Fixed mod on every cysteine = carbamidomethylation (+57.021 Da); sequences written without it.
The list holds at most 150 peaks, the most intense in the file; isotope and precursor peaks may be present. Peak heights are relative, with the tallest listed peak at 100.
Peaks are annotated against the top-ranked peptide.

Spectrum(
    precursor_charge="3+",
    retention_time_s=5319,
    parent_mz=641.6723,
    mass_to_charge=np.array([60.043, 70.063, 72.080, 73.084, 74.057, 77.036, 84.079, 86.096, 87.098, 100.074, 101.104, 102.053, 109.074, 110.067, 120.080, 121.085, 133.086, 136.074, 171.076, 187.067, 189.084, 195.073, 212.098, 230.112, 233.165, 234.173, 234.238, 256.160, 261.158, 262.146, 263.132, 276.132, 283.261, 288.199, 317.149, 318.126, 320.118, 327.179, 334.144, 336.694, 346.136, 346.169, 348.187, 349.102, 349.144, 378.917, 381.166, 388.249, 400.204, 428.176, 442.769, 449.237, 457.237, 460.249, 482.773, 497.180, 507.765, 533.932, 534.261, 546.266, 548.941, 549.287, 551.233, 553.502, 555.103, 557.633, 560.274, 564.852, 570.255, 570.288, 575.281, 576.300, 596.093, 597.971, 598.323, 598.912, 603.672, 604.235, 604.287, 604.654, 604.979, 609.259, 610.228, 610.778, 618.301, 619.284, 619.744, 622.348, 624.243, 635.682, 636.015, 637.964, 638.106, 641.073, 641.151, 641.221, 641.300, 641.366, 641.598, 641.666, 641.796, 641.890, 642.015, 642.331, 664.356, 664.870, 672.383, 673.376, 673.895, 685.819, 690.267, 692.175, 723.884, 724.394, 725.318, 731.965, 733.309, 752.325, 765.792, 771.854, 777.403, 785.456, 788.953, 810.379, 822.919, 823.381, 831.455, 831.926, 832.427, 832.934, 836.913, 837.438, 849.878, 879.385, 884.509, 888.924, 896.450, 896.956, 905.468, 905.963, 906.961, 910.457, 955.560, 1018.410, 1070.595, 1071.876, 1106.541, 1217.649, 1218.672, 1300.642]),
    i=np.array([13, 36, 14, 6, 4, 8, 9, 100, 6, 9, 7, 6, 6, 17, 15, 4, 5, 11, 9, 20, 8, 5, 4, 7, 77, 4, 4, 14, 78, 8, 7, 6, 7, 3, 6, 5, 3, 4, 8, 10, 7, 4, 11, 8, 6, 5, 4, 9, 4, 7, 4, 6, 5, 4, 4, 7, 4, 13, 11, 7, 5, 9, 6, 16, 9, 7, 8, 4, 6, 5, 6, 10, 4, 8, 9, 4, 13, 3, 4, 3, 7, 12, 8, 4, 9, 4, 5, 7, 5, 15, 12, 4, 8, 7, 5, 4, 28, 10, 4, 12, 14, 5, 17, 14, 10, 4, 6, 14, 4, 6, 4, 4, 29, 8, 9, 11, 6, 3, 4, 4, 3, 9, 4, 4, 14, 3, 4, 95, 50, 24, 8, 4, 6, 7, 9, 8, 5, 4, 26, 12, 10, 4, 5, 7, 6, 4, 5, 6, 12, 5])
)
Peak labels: y4 at 388.249 | y6 at 672.383 | y6 2+ at 336.694 | y7 at 785.456 | y8 2+ at 442.769 | y9 at 955.560 | y10 at 1070.595 | y11 at 1217.649 | y12 2+ at 673.376 | y13 2+ at 723.884 | y15 2+ at 831.926 | y16 2+ at 905.468 | b2 at 261.158 | b3 at 348.187 | y12-H2O 2+ at 664.356 | y15-H2O 2+ at 822.919 | y16-H2O 2+ at 896.450 | b5-H2O at 560.274 | a2 at 233.165 | parent 3+ at 641.666 | int TQ at 230.112 | int QF at 276.132 | int SET at 318.126 | imm S at 60.043 | imm V at 72.080 | imm L/I at 86.096 | imm F at 120.080 | imm L/I 13C at 87.098 | imm F 13C at 121.085 | y15 2+ 13C at 832.427 | y15 2+ 13C2 at 832.934 | y16-H2O 2+ 13C at 896.956 | y16 2+ 13C at 905.963
Candidate sequences:
1. IFSETQFDAVIHFAGLK, high
Modifications: none
Molecular formula: C91H135N21O25
Precursor error: +0.7 ppm
Bonds covered: 12 of 16

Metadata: This sample is of Morus alba origin. Conditions of this sample: material: suspension culture cells; extract: total protein, phenol extraction, tryptic digest. Enzyme: trypsin. Acquisition details: instrument 6550 iFunnel Q-TOF LC/MS, fragmentation CID.